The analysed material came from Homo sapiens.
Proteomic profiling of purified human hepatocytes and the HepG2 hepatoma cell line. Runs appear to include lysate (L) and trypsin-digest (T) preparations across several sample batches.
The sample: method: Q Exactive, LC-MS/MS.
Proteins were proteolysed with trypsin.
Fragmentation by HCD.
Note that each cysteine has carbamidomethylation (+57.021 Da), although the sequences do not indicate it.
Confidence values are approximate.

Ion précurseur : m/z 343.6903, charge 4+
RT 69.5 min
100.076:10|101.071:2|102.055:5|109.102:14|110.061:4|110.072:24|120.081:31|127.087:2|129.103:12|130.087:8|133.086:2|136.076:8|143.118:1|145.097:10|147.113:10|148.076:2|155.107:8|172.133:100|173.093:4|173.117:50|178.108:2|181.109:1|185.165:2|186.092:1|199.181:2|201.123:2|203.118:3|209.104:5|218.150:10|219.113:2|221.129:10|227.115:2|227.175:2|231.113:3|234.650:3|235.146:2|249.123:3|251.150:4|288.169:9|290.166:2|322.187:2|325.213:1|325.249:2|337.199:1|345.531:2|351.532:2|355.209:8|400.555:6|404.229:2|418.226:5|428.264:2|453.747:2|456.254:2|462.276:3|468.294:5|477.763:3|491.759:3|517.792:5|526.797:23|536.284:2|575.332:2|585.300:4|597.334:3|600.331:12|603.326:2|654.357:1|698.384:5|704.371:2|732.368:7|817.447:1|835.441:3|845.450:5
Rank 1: ATFERGLELHAK (prob. 99%)
Modifications: none; Calculated monoisotopic mass: 1370.7306 Da; Bonds covered: 8 of 11; Order taken from the database: A1-T2, R5-L7
Labelled peaks: 102.055 is Imm-E; 110.072 is Imm-H; 120.081 is Imm-F; 129.103 is y1-H2O; 130.087 is y1-NH3; 145.097 is a2; 147.113 is y1; 173.093 is b2; 178.108 is y3++; 201.123 is y2-NH3; 218.150 is y2; 234.650 is y4++; 290.166 is y5-H2O++; 322.187 is int LHA; 337.199 is y3-H2O; 351.532 is y9+++; 355.209 is y3; 400.555 is y10+++; 456.254 is int ERGL; 462.276 is y8++; 468.294 is y4; 517.792 is y9-H2O++; 526.797 is y9++; 597.334 is y5; 600.331 is y10++